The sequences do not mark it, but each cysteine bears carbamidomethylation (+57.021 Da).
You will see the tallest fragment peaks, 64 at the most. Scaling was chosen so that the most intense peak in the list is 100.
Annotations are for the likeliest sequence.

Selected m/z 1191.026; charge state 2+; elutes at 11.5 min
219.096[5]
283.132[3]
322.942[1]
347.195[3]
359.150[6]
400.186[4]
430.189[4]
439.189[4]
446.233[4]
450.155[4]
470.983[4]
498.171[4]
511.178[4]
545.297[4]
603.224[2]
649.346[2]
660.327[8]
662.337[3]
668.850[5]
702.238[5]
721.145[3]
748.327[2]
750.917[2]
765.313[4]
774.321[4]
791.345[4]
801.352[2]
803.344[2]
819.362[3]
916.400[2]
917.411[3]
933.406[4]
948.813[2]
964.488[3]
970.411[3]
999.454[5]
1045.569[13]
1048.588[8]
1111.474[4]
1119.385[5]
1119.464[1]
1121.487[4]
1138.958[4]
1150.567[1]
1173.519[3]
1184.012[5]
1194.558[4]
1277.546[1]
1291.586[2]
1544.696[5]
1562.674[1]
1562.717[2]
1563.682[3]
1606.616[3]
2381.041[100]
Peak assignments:
347.20: y3
545.30: y5
660.33: y6
1291.59: y12
1562.72: y15
430.19: b5
748.33: b9
819.36: b10
916.40: b11
1544.70: y15-H2O
1111.47: y23-NH3(2+)
801.35: b10-H2O
Peptide: AAGTESSSGAPSSGESMQVDTPAEK
Est. probability: 90%
Formula: C94H153N27O43S; Share of listed intensity explained: 14%; Cleavages seen: 8 of 24; Neutral mass: 2380.037 Da

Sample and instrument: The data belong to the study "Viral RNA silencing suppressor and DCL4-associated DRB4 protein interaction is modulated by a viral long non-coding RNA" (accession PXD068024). Species sampled: Nicotiana benthamiana. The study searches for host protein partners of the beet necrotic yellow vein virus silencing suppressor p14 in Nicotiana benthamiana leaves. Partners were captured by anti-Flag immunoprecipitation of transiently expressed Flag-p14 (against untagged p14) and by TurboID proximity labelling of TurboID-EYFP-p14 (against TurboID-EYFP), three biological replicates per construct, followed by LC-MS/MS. Agroinfiltrated leaves; biotin 200 µM for 6 h; RIPA lysis, desalting, streptavidin bead enrichment, on-bead trypsin digestion; nanoElute 2 with timsTOF Pro 2, DDA. Anti-Flag immunoprecipitation runs on Q Exactive Plus. Sample conditions: material: leaf; treatment: TurboID-EYFP-p14 (bait); extract: streptavidin enrichment of biotinylated proteins; dose: 200 µM biotin; time: 40 h post-infiltration plus 6 h biotin; method: timsTOF Pro 2, DDA. Proteolysis was carried out with trypsin.